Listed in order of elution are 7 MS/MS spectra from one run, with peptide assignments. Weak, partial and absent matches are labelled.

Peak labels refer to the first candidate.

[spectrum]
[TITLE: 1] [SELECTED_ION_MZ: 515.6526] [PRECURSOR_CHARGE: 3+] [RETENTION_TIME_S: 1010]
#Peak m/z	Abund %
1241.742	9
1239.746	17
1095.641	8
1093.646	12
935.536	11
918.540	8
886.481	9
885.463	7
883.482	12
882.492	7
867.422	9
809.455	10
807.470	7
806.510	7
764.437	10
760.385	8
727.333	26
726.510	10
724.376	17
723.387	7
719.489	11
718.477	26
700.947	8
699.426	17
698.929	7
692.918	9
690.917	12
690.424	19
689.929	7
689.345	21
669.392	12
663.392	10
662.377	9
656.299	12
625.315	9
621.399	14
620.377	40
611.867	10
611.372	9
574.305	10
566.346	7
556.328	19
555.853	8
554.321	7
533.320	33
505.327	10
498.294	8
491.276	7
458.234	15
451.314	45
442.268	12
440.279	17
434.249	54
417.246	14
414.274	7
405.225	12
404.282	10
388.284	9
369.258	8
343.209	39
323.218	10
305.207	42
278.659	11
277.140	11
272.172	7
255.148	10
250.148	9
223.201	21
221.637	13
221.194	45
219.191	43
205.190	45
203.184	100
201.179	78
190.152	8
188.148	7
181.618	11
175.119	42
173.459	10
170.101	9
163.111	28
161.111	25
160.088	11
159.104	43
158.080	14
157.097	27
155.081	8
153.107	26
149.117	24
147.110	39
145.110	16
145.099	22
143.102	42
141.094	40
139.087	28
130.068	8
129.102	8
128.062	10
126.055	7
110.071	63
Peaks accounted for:
- 451.314: y1
- 718.477: y4
- 555.853: y7^2
- 434.249: b1
- 533.320: b2
- 1093.646: b7
- 809.455: b4-17
- 405.225: b4-17^2
- 505.327: a2
- 110.071: imm. H
Match: [iTRAQ8plex]-EVHRPGLK[iTRAQ8plex] as its M+1 isotope
Probability: 30%

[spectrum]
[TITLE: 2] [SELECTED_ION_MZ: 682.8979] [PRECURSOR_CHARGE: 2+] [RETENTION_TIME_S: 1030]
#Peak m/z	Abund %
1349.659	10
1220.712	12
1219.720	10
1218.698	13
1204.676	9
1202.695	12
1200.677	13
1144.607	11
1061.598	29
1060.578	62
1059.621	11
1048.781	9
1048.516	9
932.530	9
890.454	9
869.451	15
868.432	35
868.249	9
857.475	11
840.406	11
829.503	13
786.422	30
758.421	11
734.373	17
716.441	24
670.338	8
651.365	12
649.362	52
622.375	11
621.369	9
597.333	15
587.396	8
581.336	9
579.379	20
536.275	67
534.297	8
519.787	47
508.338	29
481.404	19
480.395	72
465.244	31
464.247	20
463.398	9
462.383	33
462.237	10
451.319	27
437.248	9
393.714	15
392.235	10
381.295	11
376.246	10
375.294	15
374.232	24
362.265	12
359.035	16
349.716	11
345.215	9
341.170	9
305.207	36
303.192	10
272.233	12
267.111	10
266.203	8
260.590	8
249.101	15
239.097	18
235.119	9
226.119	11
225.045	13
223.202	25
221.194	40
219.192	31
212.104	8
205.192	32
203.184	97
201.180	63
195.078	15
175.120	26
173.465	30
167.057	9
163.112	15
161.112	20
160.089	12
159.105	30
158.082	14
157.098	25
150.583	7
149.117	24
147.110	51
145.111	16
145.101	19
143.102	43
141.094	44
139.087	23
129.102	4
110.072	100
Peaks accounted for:
- 451.319: y1
- 508.338: y2
- 579.379: y3
- 716.441: y4
- 465.244: b1
- 536.275: b2
- 649.362: b3
- 786.422: b4
- 393.714: b4^2
- 857.475: b5
- 437.248: a1
- 621.369: a3
- 110.072: imm. H
Match: [iTRAQ8plex]-C[Carbamidomethyl]AIHAGK[iTRAQ8plex]
Probability: 98%
Bonds covered: 6 of 6 | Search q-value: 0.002

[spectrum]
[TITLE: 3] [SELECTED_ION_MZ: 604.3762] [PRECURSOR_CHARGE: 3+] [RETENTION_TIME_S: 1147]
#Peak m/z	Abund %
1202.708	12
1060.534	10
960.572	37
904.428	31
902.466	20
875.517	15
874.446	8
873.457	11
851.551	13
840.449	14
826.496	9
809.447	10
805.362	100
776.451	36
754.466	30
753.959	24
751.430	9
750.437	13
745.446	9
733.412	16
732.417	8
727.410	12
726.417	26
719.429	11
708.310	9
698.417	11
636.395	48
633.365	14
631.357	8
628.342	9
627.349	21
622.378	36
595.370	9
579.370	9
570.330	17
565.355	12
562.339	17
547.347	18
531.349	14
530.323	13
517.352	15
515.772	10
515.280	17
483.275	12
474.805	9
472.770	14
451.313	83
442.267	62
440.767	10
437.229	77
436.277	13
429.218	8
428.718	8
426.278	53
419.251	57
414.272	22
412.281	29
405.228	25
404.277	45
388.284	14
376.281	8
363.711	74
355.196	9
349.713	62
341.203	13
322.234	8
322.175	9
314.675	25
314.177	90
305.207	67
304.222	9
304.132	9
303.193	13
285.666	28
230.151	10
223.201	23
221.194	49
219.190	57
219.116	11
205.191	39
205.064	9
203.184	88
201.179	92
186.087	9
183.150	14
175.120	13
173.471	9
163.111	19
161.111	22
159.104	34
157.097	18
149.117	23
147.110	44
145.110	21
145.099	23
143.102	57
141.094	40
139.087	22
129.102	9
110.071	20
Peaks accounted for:
- 451.313: y1
- 565.355: y2
- 622.378: y3
- 750.437: y4
- 960.572: y6
- 419.251: b1
- 851.551: b2
- 426.278: b2^2
- 474.805: b3^2
- 531.349: b4^2
- 595.370: b5^2
- 547.347: y2-18
- 733.412: y4-17
Match: [iTRAQ8plex]-NK[iTRAQ8plex]PIQGNK[iTRAQ8plex]
Probability: 90%
Bonds covered: 7 of 7 | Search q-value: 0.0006

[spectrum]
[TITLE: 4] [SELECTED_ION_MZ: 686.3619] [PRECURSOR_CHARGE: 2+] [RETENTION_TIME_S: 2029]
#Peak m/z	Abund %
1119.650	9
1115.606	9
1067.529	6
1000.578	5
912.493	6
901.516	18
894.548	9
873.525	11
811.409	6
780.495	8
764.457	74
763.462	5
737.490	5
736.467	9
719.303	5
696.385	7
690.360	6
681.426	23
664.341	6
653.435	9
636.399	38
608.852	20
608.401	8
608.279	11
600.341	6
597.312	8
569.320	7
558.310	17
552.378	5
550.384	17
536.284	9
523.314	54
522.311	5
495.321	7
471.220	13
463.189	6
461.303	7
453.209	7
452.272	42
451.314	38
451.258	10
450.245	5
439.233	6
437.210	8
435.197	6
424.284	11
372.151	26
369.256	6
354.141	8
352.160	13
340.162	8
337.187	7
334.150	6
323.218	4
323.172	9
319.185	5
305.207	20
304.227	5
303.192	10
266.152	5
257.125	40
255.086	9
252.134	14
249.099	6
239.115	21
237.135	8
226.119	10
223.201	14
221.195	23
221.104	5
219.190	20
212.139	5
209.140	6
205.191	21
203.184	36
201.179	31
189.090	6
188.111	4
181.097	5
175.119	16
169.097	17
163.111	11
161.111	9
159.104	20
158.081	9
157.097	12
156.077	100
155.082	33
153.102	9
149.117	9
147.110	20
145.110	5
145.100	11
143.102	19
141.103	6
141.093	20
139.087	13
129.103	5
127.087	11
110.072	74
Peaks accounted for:
- 156.077: y1
- 257.125: y2
- 372.151: y3
- 471.220: y4
- 608.279: y5
- 452.272: b1
- 523.314: b2
- 636.399: b3
- 764.457: b4
- 901.516: b5
- 451.258: b5^2
- 1000.578: b6
- 1115.606: b7
- 558.310: b7^2
- 239.115: y2-18
- 354.141: y3-18
- 453.209: y4-18
- 719.303: y6-17
- 424.284: a1
- 495.321: a2
- 608.401: a3
- 736.467: a4
- 873.525: a5
- 209.140: internal-HV-28
- 237.135: internal-HV
- 352.160: internal-HVD
- 450.245: internal-ALQH
- 110.072: imm. H
Match: [iTRAQ8plex]-FALQHVDTH
Probability: 99%
Bonds covered: 8 of 8 | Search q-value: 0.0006

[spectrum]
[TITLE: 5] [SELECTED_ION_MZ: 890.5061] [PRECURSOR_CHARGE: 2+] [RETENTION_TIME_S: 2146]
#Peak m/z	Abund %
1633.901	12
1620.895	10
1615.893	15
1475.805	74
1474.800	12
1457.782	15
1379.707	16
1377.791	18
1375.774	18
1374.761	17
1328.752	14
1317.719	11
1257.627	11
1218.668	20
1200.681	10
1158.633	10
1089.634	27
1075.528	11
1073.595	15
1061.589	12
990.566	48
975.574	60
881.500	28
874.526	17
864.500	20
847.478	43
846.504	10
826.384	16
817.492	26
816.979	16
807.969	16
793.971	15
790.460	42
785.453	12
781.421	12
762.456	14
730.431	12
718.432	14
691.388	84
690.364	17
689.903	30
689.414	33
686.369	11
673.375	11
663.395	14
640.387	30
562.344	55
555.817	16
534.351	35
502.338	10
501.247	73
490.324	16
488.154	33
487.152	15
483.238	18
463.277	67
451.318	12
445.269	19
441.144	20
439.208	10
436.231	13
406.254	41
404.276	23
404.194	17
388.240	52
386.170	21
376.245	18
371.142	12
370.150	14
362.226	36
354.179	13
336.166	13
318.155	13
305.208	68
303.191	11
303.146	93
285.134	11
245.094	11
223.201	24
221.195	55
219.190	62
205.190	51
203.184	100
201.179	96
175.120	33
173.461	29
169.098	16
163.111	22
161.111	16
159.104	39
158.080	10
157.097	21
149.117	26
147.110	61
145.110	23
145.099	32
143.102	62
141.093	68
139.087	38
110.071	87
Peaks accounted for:
- 303.146: y2
- 404.194: y3
- 501.247: y4
- 990.566: y6
- 1089.634: y7
- 1218.668: y8
- 1317.719: y9
- 1374.761: y10
- 406.254: b1
- 463.277: b2
- 562.344: b3
- 691.388: b4
- 790.460: b5
- 847.478: b6
- 640.387: b7^2
- 807.969: b10^2
- 285.134: y2-18
- 483.238: y4-18
- 1200.681: y8-18
- 445.269: b2-18
- 673.375: b4-18
- 730.431: b9-18^2
- 534.351: a3
- 663.395: a4
- 881.500: precursor-18^2
- 318.155: internal-PTH-18
- 336.166: internal-PTH
- 718.432: internal-EVGK[iTRAQ8plex]
- 110.071: imm. H
- 1375.774: y10 13C
Match: [iTRAQ8plex]-TGVEVGK[iTRAQ8plex]PTHF
Probability: 99%
Bonds covered: 10 of 10 | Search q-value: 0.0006

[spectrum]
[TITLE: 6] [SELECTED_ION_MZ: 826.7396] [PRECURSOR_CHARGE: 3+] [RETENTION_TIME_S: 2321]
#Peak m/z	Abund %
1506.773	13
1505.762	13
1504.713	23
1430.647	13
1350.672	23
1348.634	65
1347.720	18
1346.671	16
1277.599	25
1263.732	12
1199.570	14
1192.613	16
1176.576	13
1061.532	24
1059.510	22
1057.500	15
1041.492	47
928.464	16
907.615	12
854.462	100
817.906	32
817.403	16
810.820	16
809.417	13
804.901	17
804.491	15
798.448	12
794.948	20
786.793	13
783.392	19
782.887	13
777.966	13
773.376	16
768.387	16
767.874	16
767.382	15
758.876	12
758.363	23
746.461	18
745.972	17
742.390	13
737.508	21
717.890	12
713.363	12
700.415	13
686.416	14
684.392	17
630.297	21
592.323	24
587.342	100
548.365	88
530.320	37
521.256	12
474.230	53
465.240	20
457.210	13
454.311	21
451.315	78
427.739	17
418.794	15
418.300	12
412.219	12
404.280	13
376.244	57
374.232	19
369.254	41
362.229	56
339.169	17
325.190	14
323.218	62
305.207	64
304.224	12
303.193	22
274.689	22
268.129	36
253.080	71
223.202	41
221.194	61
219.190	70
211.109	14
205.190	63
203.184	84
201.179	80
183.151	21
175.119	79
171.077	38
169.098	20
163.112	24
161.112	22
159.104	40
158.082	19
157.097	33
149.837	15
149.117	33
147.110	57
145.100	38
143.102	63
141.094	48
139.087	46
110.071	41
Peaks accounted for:
- 175.119: y1
- 474.230: y4
- 1057.500: y10
- 362.229: b1
- 530.320: b3
- 587.342: b4
- 684.392: b5
- 854.462: b7
- 1192.613: b11
Match: [iTRAQ8plex]-GPAGPP[Oxidation]GPP[Oxidation]GAAGTPGLQGMP[Oxidation]GER
Probability: 35%

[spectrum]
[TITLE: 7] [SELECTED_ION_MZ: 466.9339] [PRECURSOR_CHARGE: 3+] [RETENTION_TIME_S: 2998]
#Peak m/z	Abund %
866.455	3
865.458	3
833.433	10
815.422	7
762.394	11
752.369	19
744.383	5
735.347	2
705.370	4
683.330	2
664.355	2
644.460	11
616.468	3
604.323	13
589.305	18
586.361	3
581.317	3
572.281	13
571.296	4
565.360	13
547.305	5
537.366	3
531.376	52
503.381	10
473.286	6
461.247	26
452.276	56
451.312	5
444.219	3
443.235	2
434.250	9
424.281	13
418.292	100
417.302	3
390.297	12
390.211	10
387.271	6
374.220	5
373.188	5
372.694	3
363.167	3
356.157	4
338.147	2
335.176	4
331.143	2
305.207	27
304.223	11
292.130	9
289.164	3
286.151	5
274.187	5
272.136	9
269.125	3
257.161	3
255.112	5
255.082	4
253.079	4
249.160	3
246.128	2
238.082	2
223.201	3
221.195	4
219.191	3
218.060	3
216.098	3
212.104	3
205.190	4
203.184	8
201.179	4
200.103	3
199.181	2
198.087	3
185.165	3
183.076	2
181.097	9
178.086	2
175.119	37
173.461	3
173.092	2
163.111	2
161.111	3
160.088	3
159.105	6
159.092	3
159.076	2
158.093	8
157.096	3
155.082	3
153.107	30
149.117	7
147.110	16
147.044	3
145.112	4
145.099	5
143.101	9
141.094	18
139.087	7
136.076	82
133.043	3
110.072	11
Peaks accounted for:
- 175.119: y1
- 274.187: y2
- 387.271: y3
- 547.305: y4
- 604.323: y5
- 705.370: y6
- 762.394: y7
- 833.433: y8
- 452.276: b1
- 565.360: b2
- 158.093: y1-17
- 257.161: y2-17
- 744.383: y7-18
- 372.694: y7-18^2
- 373.188: y7-17^2
- 815.422: y8-18
- 424.281: a1
- 537.366: a2
- 198.087: internal-GTG-18
- 216.098: internal-GTG
- 331.143: internal-GC[Carbamidomethyl]L
- 133.043: imm. C(cam)
Match: [iTRAQ8plex]-FIAGTGC[Carbamidomethyl]LVR as its M+1 isotope
Probability: 99%
Bonds covered: 9 of 9 | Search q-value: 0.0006

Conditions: The sample comes from Sus scrofa domesticus. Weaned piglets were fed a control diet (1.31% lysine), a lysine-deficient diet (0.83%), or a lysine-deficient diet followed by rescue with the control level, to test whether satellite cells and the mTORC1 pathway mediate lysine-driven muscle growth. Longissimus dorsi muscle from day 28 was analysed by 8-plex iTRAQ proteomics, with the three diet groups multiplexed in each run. Sample details: run type: fraction series; strain: Duroc x Landrace x Large White crossbred; material: longissimus dorsi skeletal muscle; multiplexed diets: control (1.31% lysine), lysine deficiency (0.83% lysine), lysine rescue, pooled reference; fraction: 14. Proteolysis: trypsin. Setup: Orbitrap Fusion, HCD.